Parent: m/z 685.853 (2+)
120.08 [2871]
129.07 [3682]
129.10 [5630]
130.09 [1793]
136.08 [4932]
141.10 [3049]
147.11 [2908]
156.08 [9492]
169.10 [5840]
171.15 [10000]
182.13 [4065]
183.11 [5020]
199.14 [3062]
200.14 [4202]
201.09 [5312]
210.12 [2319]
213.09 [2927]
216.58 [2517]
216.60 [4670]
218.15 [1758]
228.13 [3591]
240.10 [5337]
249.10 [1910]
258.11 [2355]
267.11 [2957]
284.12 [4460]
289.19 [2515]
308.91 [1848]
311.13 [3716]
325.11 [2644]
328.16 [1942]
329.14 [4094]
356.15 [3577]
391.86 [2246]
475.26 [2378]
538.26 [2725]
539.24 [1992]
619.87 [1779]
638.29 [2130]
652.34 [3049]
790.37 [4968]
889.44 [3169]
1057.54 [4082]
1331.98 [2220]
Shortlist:
* VVDPAVADEWAAK: 99%
PTMs: none
Molecular formula: C62H95N15O20
Intensity explained: 32%
Bond coverage: 8 of 12
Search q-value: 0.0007
Observed mass: 1369.691 Da
Residues whose order the peaks leave open: P4-A5, A7-E9
Peak labels: 147.11 -> y1; 218.15 -> y2; 289.19 -> y3; 475.26 -> y4; 790.37 -> y7; 889.44 -> y8; 1057.54 -> y10; 199.14 -> b2; 129.10 -> y1-18; 130.09 -> y1-17; 200.14 -> y2-18; 171.15 -> a2; 284.12 -> internal-DPA

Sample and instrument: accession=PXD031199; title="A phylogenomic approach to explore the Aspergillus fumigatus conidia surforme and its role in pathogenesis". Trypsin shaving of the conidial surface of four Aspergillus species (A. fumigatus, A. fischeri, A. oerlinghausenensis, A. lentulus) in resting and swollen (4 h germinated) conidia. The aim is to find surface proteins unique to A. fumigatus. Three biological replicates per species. Sample details: material: conidial surface peptides (trypsin shaving); medium: potato dextrose agar. Protease used: trypsin. Tandem mass spectra were obtained on Q Exactive HF.